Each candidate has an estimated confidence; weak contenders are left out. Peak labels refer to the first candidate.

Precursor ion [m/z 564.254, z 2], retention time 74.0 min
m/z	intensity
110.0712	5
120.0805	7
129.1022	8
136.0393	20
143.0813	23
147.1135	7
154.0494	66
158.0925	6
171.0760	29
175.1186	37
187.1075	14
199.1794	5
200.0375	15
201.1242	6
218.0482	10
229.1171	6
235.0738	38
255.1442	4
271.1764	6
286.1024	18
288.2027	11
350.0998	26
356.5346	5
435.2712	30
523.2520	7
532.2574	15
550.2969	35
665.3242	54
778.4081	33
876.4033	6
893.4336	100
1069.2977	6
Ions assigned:
  175.1186 y1 +R
  288.2027 y2 +I
  435.2712 y3 +F
  550.2969 y4 +D
  665.3242 y5 +D
  778.4081 y6 +I
  893.4336 y7 +D
  235.0738 b2 +SM[Oxidation]
  350.0998 b3 +D
  158.0925 y1-NH3
  271.1764 y2-NH3
  876.4033 y7-NH3
  171.0760 b2-CH4SO
  286.1024 b3-CH4SO
  532.2574 precursor-CH4SO++
  201.1242 int(DI-CO)
  229.1171 int(DI)
  120.0805 immonium F
Interpretation: SM[Oxidation]DIDDFIR
Posterior probability: 0.99
PTMs: oxidation on M2; Theoretical neutral mass: 1126.4965 Da; Intensity explained: 70%; Backbone bonds with an ion: 7 of 8; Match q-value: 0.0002; Organism: Homo sapiens

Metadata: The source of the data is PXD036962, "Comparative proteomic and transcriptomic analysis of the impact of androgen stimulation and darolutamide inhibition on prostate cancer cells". In terms of species, the sample is from Homo sapiens. Experimental condition: strain: VCaP; material: prostate cancer cell line. The digesting enzyme was trypsin. Setup: Q Exactive Plus, HCD.